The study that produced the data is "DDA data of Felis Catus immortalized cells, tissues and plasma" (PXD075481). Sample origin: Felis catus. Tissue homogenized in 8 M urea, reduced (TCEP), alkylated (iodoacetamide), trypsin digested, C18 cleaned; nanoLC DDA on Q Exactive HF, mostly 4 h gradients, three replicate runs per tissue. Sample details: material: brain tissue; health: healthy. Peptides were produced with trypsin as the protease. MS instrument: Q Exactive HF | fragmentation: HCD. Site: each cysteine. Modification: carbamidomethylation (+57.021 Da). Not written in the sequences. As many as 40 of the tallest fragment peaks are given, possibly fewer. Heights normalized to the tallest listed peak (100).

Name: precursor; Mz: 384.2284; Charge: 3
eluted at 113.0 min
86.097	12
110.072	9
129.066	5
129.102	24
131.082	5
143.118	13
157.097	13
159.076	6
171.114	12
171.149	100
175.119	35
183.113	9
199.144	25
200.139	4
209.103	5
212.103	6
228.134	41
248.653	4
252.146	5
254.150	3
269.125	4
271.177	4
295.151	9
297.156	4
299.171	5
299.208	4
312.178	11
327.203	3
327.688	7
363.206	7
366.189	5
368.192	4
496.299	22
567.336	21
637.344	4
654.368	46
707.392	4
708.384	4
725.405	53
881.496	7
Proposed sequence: ALAANITAHLR - good
Elemental formula: C50H87N17O14
Mass error: +1.3 ppm
Share of listed intensity explained: 17%
Backbone bonds with an ion: 3 of 10
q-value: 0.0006
Taxon: Felis catus
Precursor neutral mass: 1149.663 Da
Order not fixed by the main ion series: A1-A4, N5-T7, A8-L10
Fragment assignments:
y1	175.119
y4	496.299
immonium L/I	86.097
immonium H	110.072
y4^2	248.653
y2-NH3	271.177
a4	299.208
b4	327.203